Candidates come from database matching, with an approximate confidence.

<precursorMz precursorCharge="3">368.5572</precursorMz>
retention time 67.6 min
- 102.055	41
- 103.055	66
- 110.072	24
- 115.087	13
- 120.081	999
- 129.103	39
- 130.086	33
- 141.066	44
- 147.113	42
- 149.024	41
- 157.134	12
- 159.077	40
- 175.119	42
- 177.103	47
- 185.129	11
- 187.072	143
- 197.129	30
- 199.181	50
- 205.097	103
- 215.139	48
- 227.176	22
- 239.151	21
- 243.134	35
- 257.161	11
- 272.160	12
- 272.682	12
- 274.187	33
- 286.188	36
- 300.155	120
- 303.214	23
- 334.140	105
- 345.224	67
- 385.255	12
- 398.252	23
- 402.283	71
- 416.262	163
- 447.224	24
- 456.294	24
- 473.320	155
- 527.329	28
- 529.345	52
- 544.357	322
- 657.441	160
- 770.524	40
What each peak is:
  102.055 immonium E
  120.081 immonium F
  129.103 y1-H2O+
  130.086 y1-NH3+
  147.113 y1+
  157.134 int(LA-CO)
  159.077 int(GE-CO)
  177.103 a2+
  185.129 int(LA)
  187.072 int(GE)
  199.181 int(LL-CO)
  205.097 b2+
  215.139 int(EL-CO)
  227.176 int(LL)
  243.134 int(EL)
  272.682 y5++
  286.188 y2-NH3+
  300.155 int(GEL)
  303.214 y2+
  334.140 b3+
  385.255 y3-NH3+
  398.252 int(AAVR)
  402.283 y3+
  447.224 b4+
  456.294 y4-NH3+
  473.320 y4+
  527.329 y5-NH3+
  544.357 y5+
  657.441 y6+
  770.524 y7+
Match: FGELLAAVRK
Chance of being right: 0.99
Mods: none; Molecular formula: C51H86N14O13; Theoretical neutral mass: 1102.6499 Da; Matched intensity: 82%; Bond coverage: 8 of 9; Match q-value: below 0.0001; From protein: Tripartite motif-containing protein 16 (Trim16, Q99PP9); Residues: 211-220; Species: Mus musculus; Residues whose order the peaks leave open: F1-G2

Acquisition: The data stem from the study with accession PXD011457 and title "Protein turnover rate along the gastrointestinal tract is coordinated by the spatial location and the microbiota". The sample analysed here came from Mus musculus. Sample conditions: fraction: SAX fraction pH 11. Proteolysis was carried out with trypsin. MS/MS fragmentation: HCD.